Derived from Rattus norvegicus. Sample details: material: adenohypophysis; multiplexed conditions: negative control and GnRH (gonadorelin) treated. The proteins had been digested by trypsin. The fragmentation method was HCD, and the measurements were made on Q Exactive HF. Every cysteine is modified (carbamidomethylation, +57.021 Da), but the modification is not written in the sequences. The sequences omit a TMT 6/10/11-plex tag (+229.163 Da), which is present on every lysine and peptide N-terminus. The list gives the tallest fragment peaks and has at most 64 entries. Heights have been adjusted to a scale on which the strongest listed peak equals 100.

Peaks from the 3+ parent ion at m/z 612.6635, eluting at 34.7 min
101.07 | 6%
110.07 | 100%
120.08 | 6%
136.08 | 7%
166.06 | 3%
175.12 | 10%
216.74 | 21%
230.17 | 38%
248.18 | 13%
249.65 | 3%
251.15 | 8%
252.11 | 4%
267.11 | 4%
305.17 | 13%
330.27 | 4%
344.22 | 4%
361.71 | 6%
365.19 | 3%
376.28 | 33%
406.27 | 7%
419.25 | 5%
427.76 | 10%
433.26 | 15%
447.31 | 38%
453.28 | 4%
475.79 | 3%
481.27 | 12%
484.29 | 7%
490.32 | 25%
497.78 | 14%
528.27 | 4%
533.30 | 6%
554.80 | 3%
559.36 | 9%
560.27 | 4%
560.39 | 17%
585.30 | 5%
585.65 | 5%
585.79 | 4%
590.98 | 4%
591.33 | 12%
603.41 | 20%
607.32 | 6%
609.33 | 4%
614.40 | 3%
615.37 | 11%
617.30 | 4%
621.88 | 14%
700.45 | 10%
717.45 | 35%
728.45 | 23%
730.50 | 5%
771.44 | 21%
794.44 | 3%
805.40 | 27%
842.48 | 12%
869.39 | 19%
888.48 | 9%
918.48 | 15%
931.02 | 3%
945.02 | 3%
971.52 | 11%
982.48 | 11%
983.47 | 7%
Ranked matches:
- M(ox)FTEDLHNLNK (almost certain, 99%)
Intensity explained: 50%
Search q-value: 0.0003
Protein match: Large ribosomal subunit protein mL51 (Mrpl51, A0ABK0LVP0)
Residues: 154-164
Organism: Rattus norvegicus
Observed mass: 1834.969 Da
Marked peaks: 376.28 y1, 490.32 y2, 603.41 y3, 717.45 y4, 427.76 y5++, 484.29 y6++, 869.39 b5, 982.48 b6, 560.27 b7++, 617.30 b8++, 419.25 y5-NH3++, 475.79 y6-NH3++, 533.30 y7-NH3++, 805.40 b5-CH4SO, 918.48 b6-CH4SO, 591.33 p-CH4SO+++, 365.19 LHN internal, 110.07 Imm-H, 120.08 Imm-F, 230.17 intact tag